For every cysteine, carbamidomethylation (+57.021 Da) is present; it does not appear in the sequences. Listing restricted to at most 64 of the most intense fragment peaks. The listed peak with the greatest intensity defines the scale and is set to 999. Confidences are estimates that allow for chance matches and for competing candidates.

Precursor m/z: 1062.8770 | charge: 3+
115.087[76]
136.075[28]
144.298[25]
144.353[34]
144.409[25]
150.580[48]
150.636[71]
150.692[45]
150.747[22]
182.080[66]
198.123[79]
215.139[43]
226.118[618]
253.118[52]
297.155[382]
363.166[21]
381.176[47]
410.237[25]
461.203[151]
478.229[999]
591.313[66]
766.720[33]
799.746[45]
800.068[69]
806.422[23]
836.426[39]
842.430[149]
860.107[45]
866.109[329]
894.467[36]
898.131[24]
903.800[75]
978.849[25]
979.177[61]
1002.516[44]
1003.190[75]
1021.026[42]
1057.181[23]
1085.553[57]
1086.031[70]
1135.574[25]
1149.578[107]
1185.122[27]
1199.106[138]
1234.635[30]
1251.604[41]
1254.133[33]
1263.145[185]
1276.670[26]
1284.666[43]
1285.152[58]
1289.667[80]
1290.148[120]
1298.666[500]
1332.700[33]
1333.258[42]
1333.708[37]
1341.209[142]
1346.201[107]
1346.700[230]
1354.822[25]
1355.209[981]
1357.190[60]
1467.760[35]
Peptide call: EIEEEIQSHRPLIESLHEQVQALPQAY
How sure: very likely
Modified residues: none
Formula: C140H220N38O47
Monoisotopic mass: 3185.5993 Da
Error: +3.1 ppm
Matched intensity: 72%
Backbone bonds with an ion: 11 of 26
Termini: one end was not made by the enzyme
Order not fixed by the main ion series: E1-R10, P11-H17
Matched peaks:
115.087[76] <?>
136.075[28] <Y immonium>
144.298[25] <?>
144.353[34] <?>
144.409[25] <?>
150.580[48] <?>
150.636[71] <?>
150.692[45] <?>
150.747[22] <?>
182.080[66] <y1>
198.123[79] <int. PQ-CO>
215.139[43] <a2>
226.118[618] <int. PQ>
253.118[52] <y2>
297.155[382] <int. PQA>
363.166[21] <y3-H2O>
381.176[47] <y3>
410.237[25] <?>
461.203[151] <y4-NH3>
478.229[999] <y4>
591.313[66] <y5>
766.720[33] <?>
799.746[45] <?>
800.068[69] <?>
806.422[23] <?>
836.426[39] <?>
842.430[149] <?>
860.107[45] <?>
866.109[329] <?>
894.467[36] <?>
898.131[24] <?>
903.800[75] <?>
978.849[25] <?>
979.177[61] <?>
1002.516[44] <?>
1003.190[75] <?>
1021.026[42] <b17^2>
1057.181[23] <parent-NH3^3>
1085.553[57] <b18^2>
1086.031[70] <?>
1135.574[25] <?>
1149.578[107] <b19^2>
1185.122[27] <?>
1199.106[138] <b20^2>
1234.635[30] <?>
1251.604[41] <b10>
1254.133[33] <b21-H2O^2>
1263.145[185] <b21^2>
1276.670[26] <?>
1284.666[43] <?>
1285.152[58] <?>
1289.667[80] <b22-H2O^2>
1290.148[120] <b22-NH3^2>
1298.666[500] <b22^2>
1332.700[33] <?>
1333.258[42] <?>
1333.708[37] <?>
1341.209[142] <?>
1346.201[107] <b23-H2O^2>
1346.700[230] <b23-NH3^2>
1354.822[25] <?>
1355.209[981] <b23^2>
1357.190[60] <?>
1467.760[35] <b25^2>

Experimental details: Source organism: Scophthalmus maximus. Sample conditions: material: liver lipid droplets; time: 48 hours post-injection; treatment: PBS injection (control). Protein cleavage by trypsin. MS/MS on Q Exactive HF, fragmentation by HCD.